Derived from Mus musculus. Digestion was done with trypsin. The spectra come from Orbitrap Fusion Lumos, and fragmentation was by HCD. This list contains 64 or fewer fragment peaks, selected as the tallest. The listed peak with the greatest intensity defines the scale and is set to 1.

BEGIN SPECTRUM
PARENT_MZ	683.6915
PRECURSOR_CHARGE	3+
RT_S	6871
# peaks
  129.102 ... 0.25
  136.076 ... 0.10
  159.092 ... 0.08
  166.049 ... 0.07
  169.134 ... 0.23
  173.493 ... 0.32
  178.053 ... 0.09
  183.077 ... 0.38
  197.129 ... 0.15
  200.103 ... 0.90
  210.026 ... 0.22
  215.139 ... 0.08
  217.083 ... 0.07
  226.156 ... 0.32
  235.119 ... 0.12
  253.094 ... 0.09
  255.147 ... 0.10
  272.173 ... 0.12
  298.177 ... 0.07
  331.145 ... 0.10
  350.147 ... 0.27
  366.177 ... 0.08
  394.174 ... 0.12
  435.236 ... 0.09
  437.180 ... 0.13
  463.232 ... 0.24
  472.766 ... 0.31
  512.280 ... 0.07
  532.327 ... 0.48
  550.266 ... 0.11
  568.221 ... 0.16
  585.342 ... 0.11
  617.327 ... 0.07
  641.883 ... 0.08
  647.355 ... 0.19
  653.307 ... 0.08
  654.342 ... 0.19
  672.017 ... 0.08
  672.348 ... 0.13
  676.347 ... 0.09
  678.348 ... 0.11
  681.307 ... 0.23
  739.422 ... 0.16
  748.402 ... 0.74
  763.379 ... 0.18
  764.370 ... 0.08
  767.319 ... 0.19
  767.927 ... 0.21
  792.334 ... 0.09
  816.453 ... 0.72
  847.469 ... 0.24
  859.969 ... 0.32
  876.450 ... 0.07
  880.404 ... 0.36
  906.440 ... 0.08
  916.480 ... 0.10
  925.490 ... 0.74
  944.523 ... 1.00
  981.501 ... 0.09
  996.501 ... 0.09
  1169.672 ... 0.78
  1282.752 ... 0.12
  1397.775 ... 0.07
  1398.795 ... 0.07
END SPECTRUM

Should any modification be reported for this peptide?
No reportable modification.

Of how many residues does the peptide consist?
Its length is 18 residues.

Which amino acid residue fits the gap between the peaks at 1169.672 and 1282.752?
Difference 113.080, in line with leucine or isoleucine (L/I) (residue mass 113.084).

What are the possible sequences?
AQMSPHDIPKPVTDFLPR
Confidence: confident
Runners-up: none

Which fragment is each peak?
169.134 is int PV-CO | 183.077 is b2-NH3 | 197.129 is int PV | 200.103 is b2 | 217.083 is int TD | 226.156 is int PK | 235.119 is int PH | 253.094 is int HD | 255.147 is y2-NH3 | 272.173 is y2 | 298.177 is int PVT | 331.145 is b3 | 350.147 is int PHD | 366.177 is int HDI | 437.180 is int SPHD | 463.232 is int PHDI | 472.766 is y8^2 | 532.327 is y4 | 585.342 is y10^2 | 617.327 is y16^3 | 641.883 is y11^2 | 647.355 is y5 | 748.402 is y6 | 767.319 is b7 | 767.927 is y13^2 | 816.453 is y14^2 | 847.469 is y7 | 859.969 is y15^2 | 880.404 is b8 | 916.480 is y16-H2O^2 | 925.490 is y16^2 | 944.523 is y8 | 1169.672 is y10 | 1282.752 is y11 | 1397.775 is y12